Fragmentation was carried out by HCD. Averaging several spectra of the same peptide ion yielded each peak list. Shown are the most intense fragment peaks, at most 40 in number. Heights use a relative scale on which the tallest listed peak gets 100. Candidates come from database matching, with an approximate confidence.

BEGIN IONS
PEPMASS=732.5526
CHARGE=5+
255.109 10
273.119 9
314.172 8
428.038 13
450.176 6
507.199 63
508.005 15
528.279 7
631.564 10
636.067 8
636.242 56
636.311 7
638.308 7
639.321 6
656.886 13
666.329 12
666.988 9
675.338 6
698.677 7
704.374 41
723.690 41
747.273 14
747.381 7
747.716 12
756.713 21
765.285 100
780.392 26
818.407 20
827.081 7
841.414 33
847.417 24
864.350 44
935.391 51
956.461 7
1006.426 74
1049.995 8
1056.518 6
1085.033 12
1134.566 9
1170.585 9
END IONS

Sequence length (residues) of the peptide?
The peptide is 34 residues long.

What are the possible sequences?
AELKPETQTGM(+15.99)HAHHNLSLGVANSIAAVEEGC(+57.02)DR (confidence 0.99)

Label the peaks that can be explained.
y2-NH3 = 273.119, b3 = 314.172, y3 = 450.176, y4 = 507.199, y5 = 636.242, b18+++ = 666.988, b20+++ = 723.690, y6-H2O = 747.273, b21+++ = 756.713, y6 = 765.285, b22+++ = 780.392, b23+++ = 818.407, b24+++ = 847.417, y7 = 864.350, y8 = 935.391, b17++ = 956.461, y9 = 1006.426, b19++ = 1056.518, b20++ = 1085.033, b21++ = 1134.566

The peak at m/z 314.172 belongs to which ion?
Identity of m/z 314.172: b3 - the first 3 residues (AEL), charge 1+.